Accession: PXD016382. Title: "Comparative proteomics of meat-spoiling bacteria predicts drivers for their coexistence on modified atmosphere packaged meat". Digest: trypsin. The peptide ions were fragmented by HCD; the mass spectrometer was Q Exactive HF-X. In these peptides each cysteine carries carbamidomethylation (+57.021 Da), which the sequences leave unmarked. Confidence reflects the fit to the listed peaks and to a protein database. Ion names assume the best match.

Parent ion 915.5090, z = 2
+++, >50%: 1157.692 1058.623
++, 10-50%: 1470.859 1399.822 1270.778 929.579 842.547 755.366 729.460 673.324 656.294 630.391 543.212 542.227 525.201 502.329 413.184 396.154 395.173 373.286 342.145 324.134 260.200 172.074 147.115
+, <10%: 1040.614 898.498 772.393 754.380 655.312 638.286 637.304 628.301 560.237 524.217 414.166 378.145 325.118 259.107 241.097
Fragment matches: y(1) (147.115) | y(2) (260.200) | y(3) (373.286) | y(4) (502.329) | y(5) (630.391) | y(6) (729.460) | y(7) (842.547) | y(8) (929.579) | y(9) (1058.623) | y(10) (1157.692) | y(11) (1270.778) | y(12) (1399.822) | y(13) (1470.859) | b(2) (172.074) | b(3) (259.107) | b(6) (560.237) | b(7) (673.324) | b(8) (772.393) | y(9)-H2O (1040.614) | b(3)-H2O (241.097) | b(4)-H2O (342.145) | b(5)-H2O (413.184) | b(5)-NH3 (414.166) | b(6)-H2O (542.227) | b(6)-NH3 (543.212) | b(7)-H2O (655.312) | b(7)-NH3 (656.294) | b(8)-H2O (754.380) | b(8)-NH3 (755.366)
Candidates, best first:
#1 GNSTAELVESLVQEIIK	99%
PTMs: none
Matched intensity: 86%
Cleavages seen: 15 of 16
Measured neutral mass: 1829.003 Da
Residues whose order the peaks leave open: G1-N2